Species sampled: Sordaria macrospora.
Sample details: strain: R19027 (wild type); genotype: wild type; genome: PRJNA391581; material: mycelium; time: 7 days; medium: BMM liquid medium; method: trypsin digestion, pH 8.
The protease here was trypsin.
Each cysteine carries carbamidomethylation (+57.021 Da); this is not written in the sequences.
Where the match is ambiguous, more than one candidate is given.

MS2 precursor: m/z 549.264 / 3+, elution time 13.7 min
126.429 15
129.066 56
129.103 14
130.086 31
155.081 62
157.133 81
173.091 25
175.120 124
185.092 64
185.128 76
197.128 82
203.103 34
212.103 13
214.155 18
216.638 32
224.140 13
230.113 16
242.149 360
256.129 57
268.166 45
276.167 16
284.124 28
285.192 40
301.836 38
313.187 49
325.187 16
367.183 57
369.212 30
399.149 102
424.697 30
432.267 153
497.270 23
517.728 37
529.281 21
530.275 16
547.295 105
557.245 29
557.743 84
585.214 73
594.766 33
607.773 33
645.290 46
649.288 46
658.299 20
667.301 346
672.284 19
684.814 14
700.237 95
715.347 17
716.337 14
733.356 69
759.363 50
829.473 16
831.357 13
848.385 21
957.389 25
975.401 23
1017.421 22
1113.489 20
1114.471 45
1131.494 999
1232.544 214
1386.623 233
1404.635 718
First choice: GALATTPGEDADDTRR
Certainty: 0.99
Modifications: none
Molecular formula: C65H108N22O28
Calculated mass: 1644.7703 Da
Share of listed intensity explained: 89%
Backbone bonds with an ion: 11 of 15
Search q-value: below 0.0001
Protein match: adenosylmethionine decarboxylase (SMACR_03157, A0A8S8ZY19)
Observed mass: 1644.770 Da
Ions assigned:
175.12  y1
432.27  y3
216.64  y3^2
547.30  y4
733.36  y6
367.18  y6^2
848.39  y7
424.70  y7^2
517.73  y9^2
1131.49  y10
1232.54  y11
667.30  y12^2
1404.64  y13
759.36  y14^2
129.07  b2
242.15  b3
313.19  b4
529.28  y4-H2O
645.29  y5-NH3
715.35  y6-H2O
716.34  y6-NH3
831.36  y7-NH3
1017.42  y9-NH3
1113.49  y10-H2O
1114.47  y10-NH3
557.25  y10-H2O^2
557.74  y10-NH3^2
607.77  y11-H2O^2
658.30  y12-H2O^2
1386.62  y13-H2O
224.14  b3-H2O
497.27  b6-H2O
214.16  a3
285.19  a4
155.08  PG internal
157.13  AL-CO internal
173.09  AT internal
185.09  TT-H2O internal
185.13  AL internal
203.10  TT internal
256.13  TPG internal
284.12  PGE internal
399.15  PGED internal
585.21  PGEDAD internal